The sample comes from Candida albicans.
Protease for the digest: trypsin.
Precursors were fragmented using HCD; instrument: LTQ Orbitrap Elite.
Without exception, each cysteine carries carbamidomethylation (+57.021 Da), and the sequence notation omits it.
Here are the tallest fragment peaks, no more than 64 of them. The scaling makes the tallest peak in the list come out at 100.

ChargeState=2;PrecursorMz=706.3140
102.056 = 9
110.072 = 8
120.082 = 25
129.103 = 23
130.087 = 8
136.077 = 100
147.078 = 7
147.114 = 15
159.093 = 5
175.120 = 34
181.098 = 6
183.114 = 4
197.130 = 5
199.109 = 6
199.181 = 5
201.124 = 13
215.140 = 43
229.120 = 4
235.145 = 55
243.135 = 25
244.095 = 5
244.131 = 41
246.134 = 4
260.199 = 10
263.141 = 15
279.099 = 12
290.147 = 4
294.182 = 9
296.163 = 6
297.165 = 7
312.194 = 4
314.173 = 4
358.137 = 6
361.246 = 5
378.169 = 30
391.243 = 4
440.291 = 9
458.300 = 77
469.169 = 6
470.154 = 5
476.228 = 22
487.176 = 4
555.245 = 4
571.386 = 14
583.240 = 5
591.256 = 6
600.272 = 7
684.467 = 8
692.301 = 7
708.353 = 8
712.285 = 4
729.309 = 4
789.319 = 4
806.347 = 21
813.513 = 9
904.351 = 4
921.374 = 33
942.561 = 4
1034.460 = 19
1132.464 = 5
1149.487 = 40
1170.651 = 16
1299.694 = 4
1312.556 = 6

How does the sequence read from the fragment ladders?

The uncharged mass of the precursor at m/z 706.3140 (2+) is 1410.613 Da.

y series, reading in from the C-terminus, initial value water plus a proton (19.018):
y1 175.120: +156.102 = R
y2 290.147: +115.027 = D
y3 476.228: +186.081 = W
y4 591.256: +115.028 = D
y5 692.301: +101.045 = T
y6 806.347: +114.046 = N
y7 921.374: +115.027 = D
y8 1034.460: +113.086 = L/I
y9 1149.487: +115.027 = D
y10 1312.556: +163.069 = Y
The whole peptide (MH+) lies 99.06 above the last y ion, matching V

From a start of one proton (1.007), the b ions read from the N-terminal end:
b2 263.141: +262.134 = tentatively V + Y, order unknown
b3 378.169: +115.028 = D

The peptide matched here is VYDIDNTDWDR; its mass is calculated as 1410.605 Da. The masses do not tell L from I, so that choice is not read from the ladders.

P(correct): 99%
Annotated peaks: 136.077 -> immonium Y; 235.145 -> a2+; 1149.487 -> y9+; 175.120 -> y1+; 921.374 -> y7+; 378.169 -> b3+; 476.228 -> y3+; 806.347 -> y6+; 1034.460 -> y8+; 263.141 -> b2+; 201.124 -> int(DI-CO); 279.099 -> int(YD); 692.301 -> y5+; 1312.556 -> y10+; 591.256 -> y4+; 1132.464 -> y9-NH3+; 159.093 -> immonium W; 229.120 -> int(DI); 290.147 -> y2+; 904.351 -> y7-NH3+; 789.319 -> y6-NH3+
Likely co-fragmented peptide: IEGGNEEIIPTIK (2+), giving 147.114 -> y1+; 243.135 -> b2+; 260.199 -> y2+; 361.246 -> y3+; 458.300 -> y4+; 571.386 -> y5+; 684.467 -> y6+; 729.309 -> b7+; 813.513 -> y7+; 942.561 -> y8+; 1170.651 -> y11+; 1299.694 -> y12+